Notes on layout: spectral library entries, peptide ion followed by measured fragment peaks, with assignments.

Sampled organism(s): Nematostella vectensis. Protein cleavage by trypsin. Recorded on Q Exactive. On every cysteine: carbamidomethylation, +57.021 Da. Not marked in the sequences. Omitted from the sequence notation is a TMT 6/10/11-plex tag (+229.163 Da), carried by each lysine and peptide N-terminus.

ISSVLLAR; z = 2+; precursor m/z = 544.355
110.07 15
112.09 7 imm R-NH3
114.07 7
115.09 4
116.07 7
120.08 5
157.13 3
158.09 16 y(1)-NH3
175.12 77 y(1)
175.16 5
176.16 12
185.13 5
188.16 12
227.17 4
229.13 18 y(2)-NH3
230.17 100 tag ion
244.15 4
246.15 6 y(2)
247.20 5
273.21 5
274.14 4 int. SSV
301.21 13
315.26 18 a(1)
340.15 26
342.21 8 y(3)-NH3
343.25 20 b(1)
358.26 3
376.27 12
387.22 5 int. SSVL
400.27 4
403.31 4
414.29 9
418.29 10
419.29 23
430.31 7
431.30 61
447.31 8
459.30 5
472.32 3 y(4)
499.30 4 b(3)-H2O
516.39 20
517.32 16 b(3)
527.37 10
529.35 4
535.35 7 precursor-H2O++
560.39 6
588.39 8 a(4)
598.37 6 b(4)-H2O
616.38 50 b(4)
640.46 4
658.42 7 y(6)
673.48 4
701.47 3 a(5)
729.47 67 b(5)
745.45 35 y(7)
787.56 5
842.55 20 b(6)
858.53 13
858.60 4
912.55 7
913.58 5 b(7)
929.57 31
929.64 7
930.56 84
Confidence in the match: secure

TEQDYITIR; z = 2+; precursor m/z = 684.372
102.05 4 imm E
110.07 19
112.09 7 imm R-NH3
115.09 5
116.07 7
120.08 8
133.04 6
136.08 40 imm Y
140.05 9
156.11 6
158.09 12 y(1)-NH3
158.14 7
175.12 89 y(1)
175.16 6
176.16 20
187.14 15 int. IT-CO
197.13 6 int. IT-H2O
215.14 13 int. IT
230.17 100 tag ion
244.09 4 int. QD
248.18 15
271.17 11 y(2)-NH3
279.13 5
287.19 5
297.12 10
303.22 10 a(1)
315.13 8
331.22 12 b(1)
343.25 4
359.03 6
372.22 8 y(3)-NH3
376.27 23
389.25 9 y(3)
460.26 14 b(2)
473.33 16
502.33 4 y(4)
523.34 12
540.77 7
588.31 8 b(3)
621.37 5
638.37 8
652.38 6
662.36 23
665.39 81 y(5)
703.34 99 b(4)
768.41 4
780.42 7 y(6)
838.41 6 a(5)
859.43 5
864.46 6
866.40 51 b(5)
908.48 15 y(7)
921.48 9
922.48 21
951.49 5 a(6)
979.49 28 b(6)
1036.51 8
1062.53 17 b(7)-H2O
1080.54 15 b(7)
1138.57 11
1166.58 9
1192.58 10
1210.60 74
1349.72 15
Confidence in the match: secure

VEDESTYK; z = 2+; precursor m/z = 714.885
100.10 2
102.06 2 imm E
110.07 12
136.08 7 imm Y
140.05 7
158.14 5
168.06 4
173.15 2
175.12 4
176.16 16
188.16 9
201.12 2
229.17 3
230.17 100 tag ion
248.18 7
301.24 23 a(1)
307.10 2
313.24 2
329.24 26 b(1)
376.27 35 y(1)
382.21 2
407.79 3
408.29 6
430.29 5 a(2)
458.28 19 b(2)
476.29 2
501.32 3
539.34 18 y(2)
573.31 54 b(3)
633.83 4
636.32 3
640.39 10 y(3)
674.36 6 a(4)
674.45 13
674.95 39
693.70 3
702.35 16 b(4)
705.88 10 precursor-H2O++
727.42 19 y(4)
789.38 11 b(5)
814.36 3
838.45 3 y(5)-H2O
856.46 27 y(5)
862.43 4 a(6)
872.42 6 b(6)-H2O
890.43 10 b(6)
971.48 13 y(6)
1025.49 5 a(7)
1035.48 5 b(7)-H2O
1053.49 12 b(7)
1071.50 8
1082.51 7 y(7)-H2O
1100.53 24 y(7)
1114.50 3
1191.76 3
1199.59 13
1227.60 2
1235.61 4
1252.62 2
1253.61 14
1270.63 38
1271.63 94
1274.62 5
1384.73 5
Confidence in the match: secure

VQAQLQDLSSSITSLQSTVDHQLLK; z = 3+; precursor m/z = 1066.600
101.07 11 imm Q
110.07 19 imm H
123.12 4
171.08 5
173.13 6 int. LS-CO
176.16 6
201.12 11 int. LS
230.17 38 tag ion
242.15 10 int. QL
244.09 19 int. QD
253.09 6 int. DH
266.12 6 int. HQ
270.14 5
284.16 9
301.24 10 a(1)
316.15 4 int. DLS
329.24 23 b(1)
357.18 17 int. LQD
371.19 5
376.27 61 y(1)
457.30 23 b(2)
489.36 41 y(2)
500.34 5 a(3)
528.33 20 b(3)
602.44 41 y(3)
628.40 6 a(4)
656.39 62 b(4)
668.29 5
712.49 4 y(4)-H2O
713.47 8 y(4)-NH3
730.50 35 y(4)
769.48 53 b(5)
867.56 55 y(5)
897.53 38 b(6)
982.59 38 y(6)
995.53 10 b(7)-NH3
1012.56 100 b(7)
1081.65 16 y(7)
1111.76 4
1125.64 52 b(8)
1182.70 20 y(8)
1194.67 10 b(9)-H2O
1212.68 46 b(9)
1263.68 5
1269.73 34 y(9)
1281.70 9 b(10)-H2O
1299.71 8 b(10)
1350.72 11
1362.76 4
1368.73 21 b(11)-H2O
1379.78 4 y(10)-H2O
1380.77 21 y(10)-NH3
1386.74 9 b(11)
1397.79 15 y(10)
1481.82 12 b(12)-H2O
1499.82 7 b(12)
1510.88 12 y(11)
1597.91 15 y(12)
1600.87 9 b(13)
1669.89 4 b(14)-H2O
1698.95 16 y(13)
2596.33 5 b(22)
3040.66 6
3180.76 13
Confidence in the match: secure

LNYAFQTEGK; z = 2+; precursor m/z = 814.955
100.10 2
101.12 5
110.07 3
120.08 3 imm F
136.08 2 imm Y
140.05 4
156.10 2
158.14 4
175.12 3
176.16 14
188.16 9
212.10 2
230.17 100 tag ion
248.18 3
266.08 2
273.21 2
278.11 2 int. NY
301.21 3
301.24 6
315.26 16 a(1)
329.24 7
343.25 22 b(1)
349.15 3 int. NYA
376.27 13 y(1)
429.30 4 a(2)
433.30 32 y(2)
445.26 2
457.30 23 b(2)
532.29 4
546.38 3
562.34 8 y(3)
592.36 11 a(3)
620.36 15 b(3)
645.38 3 y(4)-H2O
663.39 14 y(4)
691.39 15 b(4)
759.42 7
773.43 2 y(5)-H2O
781.38 2
791.44 8 y(5)
806.44 6 precursor-NH3++
810.47 3 a(5)
838.46 7 b(5)
870.56 4
890.48 5
938.51 11 y(6)
966.52 6 b(6)
1009.55 7 y(7)
1067.57 2 b(7)
1068.57 5
1172.61 3 y(8)
1173.61 7
1196.60 2 b(8)
1197.60 6
1254.63 2
1270.63 2
1286.65 4 y(9)
1287.65 14
1301.73 4
1400.74 7
1454.75 8
1471.77 21
1472.77 47
1612.87 16
Confidence in the match: secure

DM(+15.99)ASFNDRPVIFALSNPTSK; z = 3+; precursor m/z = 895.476
120.08 4 imm F
158.14 4
169.13 6
176.16 7
188.16 5
197.13 4
230.17 42 tag ion
248.18 3
273.21 6
306.18 3
317.20 30 a(1)
345.20 19 b(1)
350.20 3
376.27 14 y(1)
428.23 4 b(2)-CH4SO
463.31 16 y(2)
499.27 3 b(3)-CH4SO
504.28 5
564.35 6 y(3)
586.30 3 b(4)-CH4SO
661.41 45 y(4)
733.37 2 b(5)-CH4SO
775.45 10 y(5)
868.14 5
962.44 11 b(7)-CH4SO
975.56 5 y(7)
1026.44 3 b(7)
1046.60 4 y(8)
1090.55 4
1101.51 3
1118.54 13 b(8)-CH4SO
1165.51 3 b(8)-NH3
1182.54 6 b(8)
1193.67 3 y(9)
1198.57 2
1231.65 6
1262.56 3 b(9)-NH3
1297.63 2
1399.75 2
1427.74 3 b(11)-CH4SO
1502.87 4 y(12)
1574.81 4 b(12)-CH4SO
1645.85 8 b(13)-CH4SO
1658.97 21 y(13)
1709.85 2 b(13)
1758.93 6 b(14)-CH4SO
1828.00 3
1845.96 4 b(15)-CH4SO
1960.01 10 b(16)-CH4SO
2024.01 3 b(16)
2035.11 3 y(16)
2122.15 2 y(17)
2130.11 4
2191.16 3
2276.22 5 y(19)-CH4SO
2391.25 2
2445.27 3
2463.28 27
2527.28 6
2576.39 4
2585.42 12
2603.39 14
2620.41 100
2667.39 4
Confidence in the match: secure